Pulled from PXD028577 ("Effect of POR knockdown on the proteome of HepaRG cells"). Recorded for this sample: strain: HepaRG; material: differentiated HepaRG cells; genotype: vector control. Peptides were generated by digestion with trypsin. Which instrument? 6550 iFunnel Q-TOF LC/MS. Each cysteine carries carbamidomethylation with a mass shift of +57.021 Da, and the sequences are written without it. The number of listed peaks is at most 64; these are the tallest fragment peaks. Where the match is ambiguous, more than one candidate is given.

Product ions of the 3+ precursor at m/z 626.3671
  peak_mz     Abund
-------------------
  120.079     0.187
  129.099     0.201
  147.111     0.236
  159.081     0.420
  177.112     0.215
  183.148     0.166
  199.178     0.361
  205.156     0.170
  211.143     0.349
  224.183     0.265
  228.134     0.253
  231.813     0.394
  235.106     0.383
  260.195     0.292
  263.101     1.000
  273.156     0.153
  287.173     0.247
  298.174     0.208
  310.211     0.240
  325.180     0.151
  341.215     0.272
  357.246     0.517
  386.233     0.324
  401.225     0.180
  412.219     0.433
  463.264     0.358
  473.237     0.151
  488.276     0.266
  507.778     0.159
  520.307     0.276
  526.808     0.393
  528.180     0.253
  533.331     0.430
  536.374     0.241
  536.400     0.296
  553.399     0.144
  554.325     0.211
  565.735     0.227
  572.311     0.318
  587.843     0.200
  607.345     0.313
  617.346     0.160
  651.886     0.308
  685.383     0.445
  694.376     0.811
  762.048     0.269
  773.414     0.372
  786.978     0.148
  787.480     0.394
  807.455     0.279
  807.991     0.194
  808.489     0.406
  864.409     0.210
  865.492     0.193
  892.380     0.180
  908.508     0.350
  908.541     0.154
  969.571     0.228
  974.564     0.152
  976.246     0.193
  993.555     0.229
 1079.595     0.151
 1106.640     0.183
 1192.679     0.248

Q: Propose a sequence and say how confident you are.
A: FDPLVILK[+43.0058]TLSSYPIK (prob. 90%)

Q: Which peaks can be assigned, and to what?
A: 263.10 is b2 | 694.38 is y6 | 357.25 is y3 | 685.38 is b6 | 526.81 is b9-H2O^2+ | 235.11 is a2 | 908.51 is y8 | 572.31 is b5 | 607.35 is y5 | 260.20 is y2 | 807.46 is y7 | 520.31 is y4 | 1192.68 is y10 | 536.37 is int(PLVIL) | 310.21 is int(PLV) | 147.11 is y1 | 969.57 is b8 | 587.84 is y10-H2O^2+ | 807.99 is y14^2+ | 865.49 is y15^2+ | 120.08 is imm F | 1079.60 is y9 | 473.24 is b4

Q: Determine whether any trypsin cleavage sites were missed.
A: Missed cleavages: none.

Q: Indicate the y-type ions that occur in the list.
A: y1, y2, y3, y4, y5, y6, y7, y8, y9, y10, y14 and y15.

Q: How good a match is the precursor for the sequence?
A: Theoretical m/z = 626.3643, thus error = +4.5 ppm.

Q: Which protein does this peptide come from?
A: Acyl-coenzyme A synthetase ACSM2A, mitochondrial (ACSM2A, Q08AH3), residues 291 to 306 (not unique: other genes encoding it, 1).